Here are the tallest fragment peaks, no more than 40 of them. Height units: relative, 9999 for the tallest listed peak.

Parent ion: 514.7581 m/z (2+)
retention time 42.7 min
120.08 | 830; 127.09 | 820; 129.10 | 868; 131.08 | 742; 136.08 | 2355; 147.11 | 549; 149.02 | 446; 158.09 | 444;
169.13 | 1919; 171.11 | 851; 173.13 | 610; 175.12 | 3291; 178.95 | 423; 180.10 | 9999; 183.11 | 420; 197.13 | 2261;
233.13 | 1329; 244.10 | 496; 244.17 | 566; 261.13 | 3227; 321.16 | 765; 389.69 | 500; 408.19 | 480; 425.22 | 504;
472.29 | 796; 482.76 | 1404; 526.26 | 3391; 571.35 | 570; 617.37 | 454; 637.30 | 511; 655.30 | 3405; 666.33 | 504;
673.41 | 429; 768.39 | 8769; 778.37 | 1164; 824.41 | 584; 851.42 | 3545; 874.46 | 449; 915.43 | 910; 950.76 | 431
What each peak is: 768.39 (y6+), 851.42 (y7-CH4SO+), 655.30 (y5+), 526.26 (y4+), 175.12 (y1+), 261.13 (b2+), 136.08 (Imm-Y), 197.13 (b2-CH4SO+), 482.76 (parent-CH4SO++), 233.13 (a2+), 915.43 (y7+), 321.16 (y2-NH3+), 637.30 (y5-H2O+), 425.22 (y3+), 408.19 (y3-NH3+), 158.09 (y1-NH3+)
Assignment: IM(+15.99)LETSYR (high)
Formula: C44H73N11O15S
Taxon: Salpingoeca rosetta
Neutral mass: 1027.502 Da
Order not shown by the fragments: S6-Y7

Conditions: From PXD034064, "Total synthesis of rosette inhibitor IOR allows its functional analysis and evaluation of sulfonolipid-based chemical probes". The peptides come from proteins digested with trypsin.